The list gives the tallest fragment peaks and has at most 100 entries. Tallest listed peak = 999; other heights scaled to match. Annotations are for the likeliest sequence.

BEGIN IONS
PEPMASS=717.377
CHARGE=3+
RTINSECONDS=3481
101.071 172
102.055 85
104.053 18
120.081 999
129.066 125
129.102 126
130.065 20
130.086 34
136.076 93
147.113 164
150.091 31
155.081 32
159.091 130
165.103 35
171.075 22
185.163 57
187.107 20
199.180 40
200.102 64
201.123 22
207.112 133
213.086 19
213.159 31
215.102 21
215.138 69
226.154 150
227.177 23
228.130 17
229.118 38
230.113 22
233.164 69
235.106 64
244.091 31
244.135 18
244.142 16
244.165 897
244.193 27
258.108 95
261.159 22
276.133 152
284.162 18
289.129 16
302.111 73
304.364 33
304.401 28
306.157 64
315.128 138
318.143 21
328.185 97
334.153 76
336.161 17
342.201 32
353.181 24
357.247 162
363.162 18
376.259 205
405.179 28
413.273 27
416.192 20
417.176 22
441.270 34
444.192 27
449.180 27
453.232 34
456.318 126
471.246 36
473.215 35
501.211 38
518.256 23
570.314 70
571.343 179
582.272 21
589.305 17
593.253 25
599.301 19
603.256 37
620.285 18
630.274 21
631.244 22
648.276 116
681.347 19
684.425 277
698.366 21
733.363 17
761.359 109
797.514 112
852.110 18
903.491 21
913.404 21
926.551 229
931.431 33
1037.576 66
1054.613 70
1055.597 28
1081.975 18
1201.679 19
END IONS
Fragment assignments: 147.113 is y1 +K, 244.165 is y2 +P, 357.247 is y3 +L, 456.318 is y4 +V, 571.343 is y5 +D, 684.425 is y6 +L, 797.514 is y7 +I, 926.551 is y8 +E, 1054.613 is y9 +Q, 1201.679 is y10 +F, 129.066 is b2 +AG, 200.102 is b3 +A, 315.128 is b4 +D, 501.211 is b5 +W, 648.276 is b6 +F, 761.359 is b7 +I, 129.102 is y1-18, 130.086 is y1-17, 226.154 is y2-18, 1037.576 is y9-17, 630.274 is b6-18, 931.431 is b9-18, 101.071 is a2, 473.215 is a5, 620.285 is a6, 733.363 is a7, 185.163 is VL-28 internal, 187.107 is DV-28 internal, 199.180 is IL-28 internal, 201.123 is LD-28 internal, 207.112 is SF-28 internal, 213.159 is VL internal, 215.102 is DV internal, 215.138 is IT internal, 227.177 is IL internal, 229.118 is LD internal, 230.113 is QE-28 internal, 233.164 is FI-28 internal, 235.106 is SF internal, 244.091 is GAD internal, 258.108 is QE internal, 261.159 is FI internal, 276.133 is FQ internal, 302.111 is DW internal, 306.157 is WF-28 internal, 328.185 is LDV internal, 334.153 is WF internal, 342.201 is ILD internal, 405.179 is FQE internal, 441.270 is ILDV internal, 449.180 is DWF internal, 471.246 is EILD internal, 518.256 is FQEI internal, 102.055 is imm E, 120.081 is imm F, 159.091 is imm W
Peptide: AGADWFITSFQEILDVLPK (99%)
PTMs: none
Formula: C102H152N22O29
Cleavages seen: 16 of 18
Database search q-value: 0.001
Stretches of unproven order: A1-G2, T8-S9

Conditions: Organism: Prorocentrum donghaiense. Sample conditions: material: cells (field phytoplankton); setting: coastal sea, dinoflagellate bloom area; extract: tryptic peptides, high-pH reversed-phase fraction. enzyme=trypsin. Fragmentation was carried out by HCD, with Q Exactive HF as the instrument.